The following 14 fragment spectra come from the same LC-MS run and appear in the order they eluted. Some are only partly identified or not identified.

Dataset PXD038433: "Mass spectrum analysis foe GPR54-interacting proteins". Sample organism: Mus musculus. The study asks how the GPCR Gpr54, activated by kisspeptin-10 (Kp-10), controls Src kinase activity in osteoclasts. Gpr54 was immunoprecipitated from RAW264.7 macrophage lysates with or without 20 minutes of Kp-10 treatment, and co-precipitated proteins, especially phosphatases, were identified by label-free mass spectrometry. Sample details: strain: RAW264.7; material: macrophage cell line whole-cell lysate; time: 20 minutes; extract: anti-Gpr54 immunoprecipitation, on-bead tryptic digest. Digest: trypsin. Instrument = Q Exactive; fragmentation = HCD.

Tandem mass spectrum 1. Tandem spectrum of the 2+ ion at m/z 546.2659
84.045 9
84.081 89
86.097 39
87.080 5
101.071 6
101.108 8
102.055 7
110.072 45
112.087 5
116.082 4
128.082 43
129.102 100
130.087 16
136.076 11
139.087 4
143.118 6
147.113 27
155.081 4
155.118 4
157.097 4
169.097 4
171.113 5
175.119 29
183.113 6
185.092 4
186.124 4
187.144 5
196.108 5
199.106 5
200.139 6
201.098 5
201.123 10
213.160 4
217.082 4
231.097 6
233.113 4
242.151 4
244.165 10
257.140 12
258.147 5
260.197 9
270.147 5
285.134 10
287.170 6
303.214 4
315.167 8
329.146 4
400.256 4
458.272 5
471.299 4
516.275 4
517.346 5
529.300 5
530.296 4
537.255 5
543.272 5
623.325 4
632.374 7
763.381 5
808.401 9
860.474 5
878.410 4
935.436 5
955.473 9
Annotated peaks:
- 147.113: y1 +K
- 260.197: y2 +L
- 763.381: y7
- 878.410: y8 +D
- 935.436: y9 +G
- 157.097: b1 +[Formyl]-K
- 329.146: b3 +GD
- 130.087: y1-NH3
- 196.108: b2-H2O
- 129.102: a1
- 186.124: a2
- 537.255: prec-H2O(2+)
- 84.045: E-H2O immonium
- 84.081: K-NH3 immonium
- 86.097: L/I immonium
- 101.108: K immonium
- 102.055: E immonium
Top candidate: [Formyl]-KGDSSAEELK - 55% / K[Formyl]GDSSAEELK - 10%
Neutral mass: 1090.517 Da

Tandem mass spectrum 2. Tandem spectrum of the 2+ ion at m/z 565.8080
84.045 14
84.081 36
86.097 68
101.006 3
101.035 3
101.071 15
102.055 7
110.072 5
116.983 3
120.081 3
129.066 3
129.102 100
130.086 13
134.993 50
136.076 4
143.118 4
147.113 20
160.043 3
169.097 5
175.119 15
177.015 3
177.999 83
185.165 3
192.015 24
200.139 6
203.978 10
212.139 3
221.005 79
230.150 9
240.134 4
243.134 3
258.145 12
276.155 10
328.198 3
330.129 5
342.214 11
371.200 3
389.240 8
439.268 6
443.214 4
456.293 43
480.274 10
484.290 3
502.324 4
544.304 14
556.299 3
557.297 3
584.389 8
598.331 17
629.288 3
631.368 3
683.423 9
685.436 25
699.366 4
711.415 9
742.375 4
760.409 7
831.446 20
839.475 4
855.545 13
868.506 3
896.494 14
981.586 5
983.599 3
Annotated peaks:
- 147.113: y1 +K
- 276.155: y2 +E
- 389.240: y3 +L
- 502.324: y4 +I
- 631.368: y5 +E
- 760.409: y6 +E
- 831.446: y7 +A
- 480.274: y8(2+) +K
- 101.035: b1 +[Carbamyl]-G
- 371.200: b4 +AKA
- 629.288: b6 +EE
- 742.375: b7 +I
- 129.102: y1-H2O
- 130.086: y1-NH3
- 258.145: y2-H2O
- 557.297: prec-NH3(2+)
- 330.129: AEE internal
- 443.214: AEEI internal
- 84.045: E-H2O immonium
- 84.081: K-NH3 immonium
- 86.097: L/I immonium
- 102.055: E immonium
Top candidate: [Carbamyl]-GAKAEEILEK - 80%
Neutral mass: 1129.601 Da

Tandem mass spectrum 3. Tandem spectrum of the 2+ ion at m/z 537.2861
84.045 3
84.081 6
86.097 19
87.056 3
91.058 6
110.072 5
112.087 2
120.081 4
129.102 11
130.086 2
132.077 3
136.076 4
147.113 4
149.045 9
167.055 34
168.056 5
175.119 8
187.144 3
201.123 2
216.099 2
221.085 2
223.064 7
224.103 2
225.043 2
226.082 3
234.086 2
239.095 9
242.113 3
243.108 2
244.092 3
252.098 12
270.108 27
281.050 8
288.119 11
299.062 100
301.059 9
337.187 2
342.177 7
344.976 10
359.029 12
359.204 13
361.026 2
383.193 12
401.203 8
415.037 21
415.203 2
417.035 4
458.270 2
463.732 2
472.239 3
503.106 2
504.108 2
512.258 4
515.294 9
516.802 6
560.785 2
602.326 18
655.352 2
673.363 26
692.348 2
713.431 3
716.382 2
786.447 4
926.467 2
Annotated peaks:
- 175.119: y1 +R
- 359.204: y3 +PS
- 458.270: y4 +V
- 515.294: y5 +G
- 602.326: y6 +S
- 673.363: y7 +A
- 337.187: y7(2+)
- 786.447: y8 +L
- 288.119: b3 +[Formyl]-AST
- 401.203: b4 +L
- 472.239: b5 +A
- 342.177: y3-NH3
- 655.352: y7-H2O
- 270.108: b3-H2O
- 383.193: b4-H2O
- 216.099: ASG internal
- 86.097: L/I immonium
- 112.087: R-NH3 immonium
Top candidate: [Formyl]-ASTLASGVPSR - 80%
Neutral mass: 1072.558 Da

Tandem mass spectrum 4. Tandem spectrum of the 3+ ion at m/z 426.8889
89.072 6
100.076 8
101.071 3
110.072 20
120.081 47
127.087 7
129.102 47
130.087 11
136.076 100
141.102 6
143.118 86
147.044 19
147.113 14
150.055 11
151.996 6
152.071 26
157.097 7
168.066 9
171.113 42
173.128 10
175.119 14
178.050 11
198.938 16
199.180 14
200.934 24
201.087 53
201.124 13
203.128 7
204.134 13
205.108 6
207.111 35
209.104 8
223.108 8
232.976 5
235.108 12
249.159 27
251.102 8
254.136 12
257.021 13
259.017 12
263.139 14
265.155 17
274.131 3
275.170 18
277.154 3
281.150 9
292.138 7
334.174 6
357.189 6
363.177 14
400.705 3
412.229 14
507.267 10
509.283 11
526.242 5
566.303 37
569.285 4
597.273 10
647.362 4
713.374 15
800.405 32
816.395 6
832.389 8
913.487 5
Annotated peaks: none made
Top candidate: not identified
Neutral mass: 1277.645 Da

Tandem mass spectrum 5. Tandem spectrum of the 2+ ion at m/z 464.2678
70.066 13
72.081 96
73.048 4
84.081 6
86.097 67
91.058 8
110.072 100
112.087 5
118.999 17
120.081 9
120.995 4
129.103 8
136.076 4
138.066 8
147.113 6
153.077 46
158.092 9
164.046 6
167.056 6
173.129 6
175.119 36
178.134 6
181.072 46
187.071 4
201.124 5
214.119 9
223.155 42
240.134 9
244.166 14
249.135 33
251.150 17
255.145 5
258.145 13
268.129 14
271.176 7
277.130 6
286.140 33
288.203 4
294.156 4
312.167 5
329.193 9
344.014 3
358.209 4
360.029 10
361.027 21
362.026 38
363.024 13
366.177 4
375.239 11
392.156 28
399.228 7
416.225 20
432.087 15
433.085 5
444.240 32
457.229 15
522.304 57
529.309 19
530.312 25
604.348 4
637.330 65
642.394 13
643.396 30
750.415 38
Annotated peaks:
- 175.119: y1 +R
- 329.193: y3 +GP
- 416.225: y4 +S
- 529.309: y5 +L
- 642.394: y6 +L
- 187.071: b2 +[Formyl]-GT
- 286.140: b3 +V
- 399.228: b4 +L
- 158.092: y1-NH3
- 255.145: y2-NH3
- 312.167: y3-NH3
- 268.129: b3-H2O
- 258.145: a3
- 70.066: P immonium
- 72.081: V immonium
- 86.097: L/I immonium
- 112.087: R-NH3 immonium
Top candidate: [Formyl]-GTVLLSGPR - 80%
Neutral mass: 926.521 Da

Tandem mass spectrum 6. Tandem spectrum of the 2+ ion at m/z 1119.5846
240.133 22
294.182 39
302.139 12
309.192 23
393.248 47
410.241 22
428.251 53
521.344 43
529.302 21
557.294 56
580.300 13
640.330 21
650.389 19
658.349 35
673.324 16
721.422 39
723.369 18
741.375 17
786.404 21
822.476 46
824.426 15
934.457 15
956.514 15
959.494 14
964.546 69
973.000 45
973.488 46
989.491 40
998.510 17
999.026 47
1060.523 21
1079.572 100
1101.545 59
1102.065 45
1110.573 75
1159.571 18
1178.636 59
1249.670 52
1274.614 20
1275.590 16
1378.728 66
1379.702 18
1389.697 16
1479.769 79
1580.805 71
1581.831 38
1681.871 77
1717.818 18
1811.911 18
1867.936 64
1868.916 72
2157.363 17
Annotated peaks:
- 294.182: y2 +FK
- 393.248: y3 +V
- 521.344: y4 +K
- 650.389: y5 +E
- 721.422: y6 +A
- 822.476: y7 +T
- 964.546: y9 +AA
- 1079.572: y10 +D
- 1178.636: y11 +V
- 1249.670: y12 +A
- 1378.728: y13 +E
- 1479.769: y14 +T
- 1580.805: y15 +T
- 1681.871: y16 +T
- 1867.936: y18 +GE
- 934.457: y18(2+)
- 998.510: y19(2+) +K
- 428.251: b4
- 557.294: b5 +E
- 658.349: b6 +T
- 989.491: b9 +TTE
- 1060.523: b10 +A
- 1159.571: b11 +V
- 580.300: b11(2+)
- 1274.614: b12 +D
- 673.324: b13(2+) +A
- 1717.818: b17
- 973.000: b19(2+) +KV
- 410.241: b4-H2O
- 640.330: b6-H2O
- 741.375: b7-H2O
- 529.302: a5
- 1110.573: prec-H2O(2+)
Top candidate: [Formyl]-TLKGETTTEAVDAATAEKVFK - 90%
Molecular formula: C97H160N24O36
Bond coverage: 18 of 20
Protein: Immunoglobulin G-binding protein G (spg, P06654)
Position in protein: 237-257
Neutral mass: 2237.155 Da
Stretches of unproven order: T1-L2, F20-K21

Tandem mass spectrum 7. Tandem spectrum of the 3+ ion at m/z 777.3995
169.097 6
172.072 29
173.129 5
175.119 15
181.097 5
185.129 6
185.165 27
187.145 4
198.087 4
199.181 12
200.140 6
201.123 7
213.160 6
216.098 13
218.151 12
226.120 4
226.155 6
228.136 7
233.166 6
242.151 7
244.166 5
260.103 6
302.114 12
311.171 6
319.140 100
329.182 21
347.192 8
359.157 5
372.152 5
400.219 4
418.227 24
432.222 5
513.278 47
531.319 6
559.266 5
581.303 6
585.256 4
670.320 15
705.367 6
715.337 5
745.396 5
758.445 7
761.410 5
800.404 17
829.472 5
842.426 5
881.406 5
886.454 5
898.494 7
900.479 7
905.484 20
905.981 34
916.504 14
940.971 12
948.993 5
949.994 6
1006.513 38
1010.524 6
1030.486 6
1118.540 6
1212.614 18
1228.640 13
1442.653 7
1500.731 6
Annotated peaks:
- 218.151: y2 +AK
- 347.192: y3 +E
- 900.479: y9
- 1212.614: y12 +PSQ
- 1442.653: y14 +DD
- 842.426: y16(2+) +LK
- 949.994: y18(2+) +QS
- 1006.513: y19(2+) +I
- 172.072: b2 +NG
- 319.140: b3 +F
- 432.222: b4 +I
- 1118.540: b10
- 200.140: y2-H2O
- 201.123: y2-NH3
- 329.182: y3-H2O
- 1010.524: y10-H2O
- 940.971: y18-H2O(2+)
- 302.114: b3-NH3
- 185.165: VL-CO internal
- 198.087: T[Dehydrated]N internal
- 213.160: VL internal
- 216.098: QS internal
- 242.151: IQ internal
- 359.157: KDD internal
Top candidate: NGFIQSLKDDPSQST[Dehydrated]NVLGEAK - 25% / NGFIQSLKDDPSQS[Dehydrated]TNVLGEAK - 10%
Neutral mass: 2329.177 Da

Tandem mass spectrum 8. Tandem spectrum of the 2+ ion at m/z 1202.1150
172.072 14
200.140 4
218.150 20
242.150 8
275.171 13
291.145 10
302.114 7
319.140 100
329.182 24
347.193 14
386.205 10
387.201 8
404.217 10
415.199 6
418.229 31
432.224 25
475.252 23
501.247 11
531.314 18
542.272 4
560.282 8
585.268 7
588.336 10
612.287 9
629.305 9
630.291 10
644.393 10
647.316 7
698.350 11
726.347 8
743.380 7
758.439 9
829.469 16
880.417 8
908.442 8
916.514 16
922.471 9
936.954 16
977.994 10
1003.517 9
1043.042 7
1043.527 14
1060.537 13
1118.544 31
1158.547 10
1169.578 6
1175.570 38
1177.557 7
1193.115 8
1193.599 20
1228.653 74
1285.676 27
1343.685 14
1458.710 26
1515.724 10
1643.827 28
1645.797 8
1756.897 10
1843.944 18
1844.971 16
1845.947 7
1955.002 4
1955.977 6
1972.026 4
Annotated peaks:
- 218.150: y2 +AK
- 347.193: y3 +E
- 418.229: y4 +A
- 531.314: y5 +L
- 644.393: y6 +L
- 758.439: y7 +N
- 829.469: y8 +A
- 916.514: y9 +S
- 1228.653: y12 +PSQ
- 1343.685: y13 +D
- 1515.724: y14 +D[Carbamidomethyl]
- 1643.827: y15 +K
- 1756.897: y16 +L
- 1843.944: y17 +S
- 922.471: y17(2+)
- 1972.026: y18 +Q
- 1043.042: y19(2+) +I
- 172.072: b2 +NG
- 319.140: b3 +F
- 432.224: b4 +I
- 560.282: b5 +Q
- 647.316: b6 +S
- 1060.537: b9 +LKD[Carbamidomethyl]
- 1175.570: b10 +D
- 1645.797: b15
- 880.417: b16(2+) +N
- 936.954: b17(2+) +L
- 200.140: y2-H2O
- 329.182: y3-H2O
- 977.994: y18-NH3(2+)
- 302.114: b3-NH3
- 415.199: b4-NH3
- 542.272: b5-H2O
- 629.305: b6-H2O
- 630.291: b6-NH3
- 743.380: b7-NH3
- 1043.527: b9-NH3
- 1158.547: b10-NH3
- 291.145: a3
- 1193.115: prec-H2O(2+)
- 1193.599: prec-NH3(2+)
- 242.150: IQ internal
- 386.205: SANL internal
Top candidate: NGFIQSLKD[Carbamidomethyl]DPSQSANLLAEAK - 45% / NGFIQSLK[Carbamidomethyl]DDPSQSANLLAEAK - 30%
Neutral mass: 2402.215 Da

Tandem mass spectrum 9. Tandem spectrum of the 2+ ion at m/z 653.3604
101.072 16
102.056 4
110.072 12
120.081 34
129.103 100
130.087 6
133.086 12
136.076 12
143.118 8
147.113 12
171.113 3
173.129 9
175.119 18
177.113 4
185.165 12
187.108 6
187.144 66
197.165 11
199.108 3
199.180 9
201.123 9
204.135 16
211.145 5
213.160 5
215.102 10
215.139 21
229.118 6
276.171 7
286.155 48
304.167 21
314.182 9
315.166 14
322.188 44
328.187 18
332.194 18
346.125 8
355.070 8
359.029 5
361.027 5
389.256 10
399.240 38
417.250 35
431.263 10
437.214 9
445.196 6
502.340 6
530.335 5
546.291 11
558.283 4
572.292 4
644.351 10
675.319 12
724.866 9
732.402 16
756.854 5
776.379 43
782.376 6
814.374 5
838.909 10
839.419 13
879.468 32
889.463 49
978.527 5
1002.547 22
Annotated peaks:
- 147.113: y1 +K
- 204.135: y2 +G
- 332.194: y3 +Q
- 431.263: y4 +V
- 546.291: y5 +D
- 776.379: y7 +TE
- 889.463: y8 +I
- 1002.547: y9 +L
- 304.167: b2 +[Formyl]-FK
- 417.250: b3 +L
- 530.335: b4 +I
- 129.103: y1-H2O
- 130.087: y1-NH3
- 187.108: y2-NH3
- 314.182: y3-H2O
- 315.166: y3-NH3
- 286.155: b2-H2O
- 399.240: b3-H2O
- 276.171: a2
- 389.256: a3
- 502.340: a4
- 644.351: prec-H2O(2+)
- 187.144: IT-CO internal
- 215.102: DV internal
- 215.139: IT internal
- 346.125: TED internal
- 445.196: TEDV internal
- 101.072: Q immonium
- 102.056: E immonium
- 120.081: F immonium
Top candidate: [Formyl]-FKLITEDVQGK - 80% / FK[Formyl]LITEDVQGK - 5%
Neutral mass: 1304.706 Da

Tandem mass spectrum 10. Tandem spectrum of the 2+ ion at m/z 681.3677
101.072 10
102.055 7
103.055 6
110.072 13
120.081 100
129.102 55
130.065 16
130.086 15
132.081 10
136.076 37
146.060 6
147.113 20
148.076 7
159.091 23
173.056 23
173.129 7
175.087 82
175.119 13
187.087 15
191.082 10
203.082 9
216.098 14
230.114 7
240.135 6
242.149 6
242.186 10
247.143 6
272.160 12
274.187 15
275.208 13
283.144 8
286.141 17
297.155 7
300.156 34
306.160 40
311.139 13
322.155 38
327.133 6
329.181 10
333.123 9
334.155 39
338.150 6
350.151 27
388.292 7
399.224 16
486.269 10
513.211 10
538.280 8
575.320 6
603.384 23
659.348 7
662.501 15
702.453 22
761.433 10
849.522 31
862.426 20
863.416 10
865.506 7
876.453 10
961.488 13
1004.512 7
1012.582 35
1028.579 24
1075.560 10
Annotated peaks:
- 147.113: y1 +K
- 275.208: y2 +K
- 388.292: y3 +L
- 603.384: y5 +SQ
- 702.453: y6 +V
- 849.522: y7 +F
- 1012.582: y8 +Y
- 350.151: b2 +FW[Oxidation]
- 513.211: b3 +Y
- 129.102: y1-H2O
- 130.086: y1-NH3
- 322.155: a2
- 329.181: SQL internal
- 101.072: Q immonium
- 120.081: F immonium
- 136.076: Y immonium
- 159.091: W immonium
Top candidate: FW[Oxidation]YFVSQLKK - 70%
Neutral mass: 1360.721 Da

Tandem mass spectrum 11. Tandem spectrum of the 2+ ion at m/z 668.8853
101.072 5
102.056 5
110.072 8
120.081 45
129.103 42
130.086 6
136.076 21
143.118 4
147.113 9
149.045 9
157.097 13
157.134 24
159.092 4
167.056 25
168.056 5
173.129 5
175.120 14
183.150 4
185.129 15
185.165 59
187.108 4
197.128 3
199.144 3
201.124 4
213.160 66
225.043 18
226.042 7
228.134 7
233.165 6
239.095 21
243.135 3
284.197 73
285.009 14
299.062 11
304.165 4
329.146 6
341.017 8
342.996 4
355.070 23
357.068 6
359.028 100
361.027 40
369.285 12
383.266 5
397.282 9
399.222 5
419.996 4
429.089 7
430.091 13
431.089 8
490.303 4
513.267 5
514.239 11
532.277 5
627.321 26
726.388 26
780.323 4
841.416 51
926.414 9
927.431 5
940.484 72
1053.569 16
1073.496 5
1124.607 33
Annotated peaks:
- 175.120: y1 +R
- 514.239: y4 +D[Dehydrated]QN
- 627.321: y5 +I
- 726.388: y6 +V
- 841.416: y7 +D
- 940.484: y8 +V
- 1053.569: y9 +I
- 1124.607: y10 +A
- 213.160: b2 +LV
- 284.197: b3 +A
- 397.282: b4 +I
- 185.165: a2
- 369.285: a4
- 157.134: AI-CO internal
- 185.129: AI internal
- 383.266: VAIV internal
- 399.222: AIVD internal
- 101.072: Q immonium
Top candidate: LVAIVDVID[Dehydrated]QNR - 85%
Molecular formula: C59H101N17O18
Bond coverage: 8 of 11
Neutral mass: 1335.756 Da
Stretches of unproven order: L1-V2, D9-N11

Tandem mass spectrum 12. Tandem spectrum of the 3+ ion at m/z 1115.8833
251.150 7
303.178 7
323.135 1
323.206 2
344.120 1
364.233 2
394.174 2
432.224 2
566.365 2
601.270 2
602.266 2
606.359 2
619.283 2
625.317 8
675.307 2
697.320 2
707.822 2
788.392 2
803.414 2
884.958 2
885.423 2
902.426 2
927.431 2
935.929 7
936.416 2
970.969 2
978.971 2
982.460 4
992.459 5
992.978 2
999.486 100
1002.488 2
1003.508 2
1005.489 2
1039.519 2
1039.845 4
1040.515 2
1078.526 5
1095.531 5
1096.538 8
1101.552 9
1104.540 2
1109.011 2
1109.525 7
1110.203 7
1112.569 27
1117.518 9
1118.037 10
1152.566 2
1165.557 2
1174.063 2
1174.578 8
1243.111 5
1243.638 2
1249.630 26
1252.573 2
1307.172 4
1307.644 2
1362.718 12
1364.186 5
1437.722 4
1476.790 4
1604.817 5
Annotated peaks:
- 303.178: y2 +QR
- 432.224: y3 +E
- 675.307: y5 +NE
- 788.392: y6 +L
- 902.426: y7 +N
- 999.486: y8 +P
- 1112.569: y9 +L
- 1249.630: y10 +H
- 625.317: y10(2+)
- 1362.718: y11 +L
- 1604.817: y13 +EI
- 1243.111: y20(2+)
- 1307.172: y21(2+) +K
- 1364.186: y22(2+) +N
- 1437.722: y23(2+) +F
- 1039.519: y25(3+) +NK
- 344.120: b3 +[Carbamyl]-ADN
- 619.283: b5 +KF
- 935.929: b15(2+)
- 992.459: b16(2+) +I
- 1117.518: b18(2+) +LH
- 1174.063: b19(2+) +L
- 885.423: y7-NH3
- 982.460: y8-NH3
- 1095.531: y9-NH3
- 601.270: b5-H2O
- 602.266: b5-NH3
- 707.822: b12-NH3(2+)
- 1109.011: b18-NH3(2+)
- 1165.557: b19-NH3(2+)
- 1110.203: prec-NH3(3+)
- 251.150: LH internal
- 364.233: ILH internal
- 697.320: PNLNEE internal
- 1039.845: y25(3+) M+1
Top candidate: [Carbamyl]-ADNKFNKEQQNAFYEILHLPNLNEEQR - 85%
Molecular formula: C146H221N43O48
Bond coverage: 17 of 26
Protein: Immunoglobulin G-binding protein A (spa, P38507)
Position in protein: 212-238
Neutral mass: 3344.628 Da
Stretches of unproven order: A1-D2, E8-Y14, N23-E24, Q26-R27

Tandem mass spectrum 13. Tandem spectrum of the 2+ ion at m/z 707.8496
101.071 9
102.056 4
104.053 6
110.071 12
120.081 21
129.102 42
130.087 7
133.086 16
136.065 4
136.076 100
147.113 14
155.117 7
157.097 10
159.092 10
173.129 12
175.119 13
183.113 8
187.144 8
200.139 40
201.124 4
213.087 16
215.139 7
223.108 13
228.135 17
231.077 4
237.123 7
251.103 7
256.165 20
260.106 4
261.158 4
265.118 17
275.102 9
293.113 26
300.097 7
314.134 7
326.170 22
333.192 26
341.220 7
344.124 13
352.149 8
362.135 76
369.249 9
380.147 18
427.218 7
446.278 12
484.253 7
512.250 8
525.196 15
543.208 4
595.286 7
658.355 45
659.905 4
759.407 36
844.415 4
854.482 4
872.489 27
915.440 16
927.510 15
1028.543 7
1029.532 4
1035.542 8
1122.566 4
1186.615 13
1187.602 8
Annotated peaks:
- 147.113: y1 +K
- 333.192: y2 +W
- 446.278: y3 +L
- 658.355: y5 +PD
- 759.407: y6 +T
- 872.489: y7 +L
- 1035.542: y8 +Y
- 1122.566: y9 +S
- 293.113: b2 +[Formyl]-TY
- 380.147: b3 +S
- 543.208: b4 +Y
- 129.102: y1-H2O
- 130.087: y1-NH3
- 854.482: y7-H2O
- 275.102: b2-H2O
- 362.135: b3-H2O
- 525.196: b4-H2O
- 102.056: a1
- 265.118: a2
- 352.149: a3
- 187.144: LT-CO internal
- 213.087: PD internal
- 215.139: LT internal
- 223.108: YS-CO internal
- 251.103: YS internal
- 314.134: TPD internal
- 326.170: PDL internal
- 427.218: LTPD internal
- 512.250: PDLW internal
- 136.076: Y immonium
- 159.092: W immonium
Top candidate: [Formyl]-TYSYLTPDLWK - 90%
Molecular formula: C68H95N13O20
Bond coverage: 8 of 10
Protein: Small ribosomal subunit protein uS5 (Rps2, P25444)
Position in protein: 247-257
Neutral mass: 1413.685 Da
Stretches of unproven order: T1-Y2, P7-D8

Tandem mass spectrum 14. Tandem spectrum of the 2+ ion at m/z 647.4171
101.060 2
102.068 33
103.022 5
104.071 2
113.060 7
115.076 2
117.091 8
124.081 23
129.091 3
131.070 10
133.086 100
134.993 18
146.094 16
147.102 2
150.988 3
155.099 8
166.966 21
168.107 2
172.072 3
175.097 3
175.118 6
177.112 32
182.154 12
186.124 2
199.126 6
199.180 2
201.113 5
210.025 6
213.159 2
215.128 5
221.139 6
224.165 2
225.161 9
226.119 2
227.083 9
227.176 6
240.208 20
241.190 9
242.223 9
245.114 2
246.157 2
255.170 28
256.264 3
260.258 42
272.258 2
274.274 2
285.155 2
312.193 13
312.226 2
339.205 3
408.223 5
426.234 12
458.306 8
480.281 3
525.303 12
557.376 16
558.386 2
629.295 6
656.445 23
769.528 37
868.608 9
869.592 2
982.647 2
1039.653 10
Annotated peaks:
- 175.118: y1 +R
- 246.157: y2 +A
- 458.306: y4 +VL
- 557.376: y5 +V
- 656.445: y6 +V
- 769.528: y7 +L
- 868.608: y8 +V
- 982.647: y9 +N
- 1039.653: y10 +G
- 255.170: b2 +[Formyl]-LL
- 312.193: b3 +G
- 426.234: b4 +N
- 525.303: b5 +V
- 408.223: b4-H2O
- 227.176: a2
- 285.155: LGN internal
- 312.226: VLV internal
Top candidate: [Formyl]-LLGNVLVVVLAR - 90%
Molecular formula: C60H108N16O15
Bond coverage: 9 of 11
Neutral mass: 1292.820 Da
Stretches of unproven order: L1-L2, V9-L10